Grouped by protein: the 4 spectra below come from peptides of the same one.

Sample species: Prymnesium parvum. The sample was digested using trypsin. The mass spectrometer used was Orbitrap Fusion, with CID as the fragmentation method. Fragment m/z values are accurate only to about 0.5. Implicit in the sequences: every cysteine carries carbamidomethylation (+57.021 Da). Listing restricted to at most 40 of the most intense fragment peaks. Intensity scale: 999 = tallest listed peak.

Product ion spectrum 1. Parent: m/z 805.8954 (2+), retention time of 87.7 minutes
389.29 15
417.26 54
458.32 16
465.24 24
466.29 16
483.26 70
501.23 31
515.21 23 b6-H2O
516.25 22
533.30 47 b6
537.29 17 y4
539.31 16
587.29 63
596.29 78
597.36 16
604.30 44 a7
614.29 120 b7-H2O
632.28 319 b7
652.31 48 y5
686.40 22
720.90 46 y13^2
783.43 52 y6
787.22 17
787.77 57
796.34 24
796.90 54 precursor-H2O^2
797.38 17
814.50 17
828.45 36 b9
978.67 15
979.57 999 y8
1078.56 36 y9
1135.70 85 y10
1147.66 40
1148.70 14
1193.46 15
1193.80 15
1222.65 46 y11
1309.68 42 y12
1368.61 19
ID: VAMSSGVPVMDNYIK
Confidence: 0.99

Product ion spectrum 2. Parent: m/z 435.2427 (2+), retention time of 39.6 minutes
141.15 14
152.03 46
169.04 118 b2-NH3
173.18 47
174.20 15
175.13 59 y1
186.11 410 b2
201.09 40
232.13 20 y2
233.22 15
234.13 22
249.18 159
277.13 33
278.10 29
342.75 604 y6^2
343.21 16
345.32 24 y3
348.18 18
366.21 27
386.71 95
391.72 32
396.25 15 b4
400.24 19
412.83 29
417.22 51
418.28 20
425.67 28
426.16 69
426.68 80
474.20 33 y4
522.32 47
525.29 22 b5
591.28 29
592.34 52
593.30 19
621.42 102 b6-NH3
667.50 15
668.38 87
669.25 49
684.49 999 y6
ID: GQPLEIGR
Confidence: 0.99

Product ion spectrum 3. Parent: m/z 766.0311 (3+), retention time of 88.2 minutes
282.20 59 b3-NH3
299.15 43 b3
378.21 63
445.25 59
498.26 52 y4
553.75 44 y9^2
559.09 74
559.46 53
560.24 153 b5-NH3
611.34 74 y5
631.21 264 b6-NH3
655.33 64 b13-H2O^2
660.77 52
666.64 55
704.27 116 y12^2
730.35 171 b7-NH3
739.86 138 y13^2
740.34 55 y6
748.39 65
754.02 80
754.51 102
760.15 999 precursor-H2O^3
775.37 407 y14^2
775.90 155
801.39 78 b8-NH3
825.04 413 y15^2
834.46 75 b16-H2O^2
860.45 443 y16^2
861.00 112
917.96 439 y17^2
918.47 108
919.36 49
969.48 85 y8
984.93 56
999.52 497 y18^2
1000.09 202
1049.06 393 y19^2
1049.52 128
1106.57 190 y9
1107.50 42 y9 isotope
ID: QAVYDAVAASTLHDNELGMYK
Confidence: 0.99

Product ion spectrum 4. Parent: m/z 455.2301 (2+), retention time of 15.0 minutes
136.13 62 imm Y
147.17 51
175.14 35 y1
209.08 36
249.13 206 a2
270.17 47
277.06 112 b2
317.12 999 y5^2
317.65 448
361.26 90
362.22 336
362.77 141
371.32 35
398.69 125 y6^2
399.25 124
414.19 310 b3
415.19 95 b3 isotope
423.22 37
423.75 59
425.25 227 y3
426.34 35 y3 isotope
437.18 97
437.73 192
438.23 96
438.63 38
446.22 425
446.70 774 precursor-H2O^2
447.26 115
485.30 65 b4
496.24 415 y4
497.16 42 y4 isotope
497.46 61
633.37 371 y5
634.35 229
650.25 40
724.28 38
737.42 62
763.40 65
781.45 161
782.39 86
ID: IYHAYSR
Confidence: 0.99

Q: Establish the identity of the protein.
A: Uncharacterized protein (AB1Y20_020885, A0AB34JUU1).

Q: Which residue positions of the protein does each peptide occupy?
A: VAMSSGVPVMDNYIK (421-435), IYHAYSR (459-465), QAVYDAVAASTLHDNELGMYK (940-960), GQPLEIGR (967-974).

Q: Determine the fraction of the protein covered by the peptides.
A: That is 51 of 1169 residues, so 4%.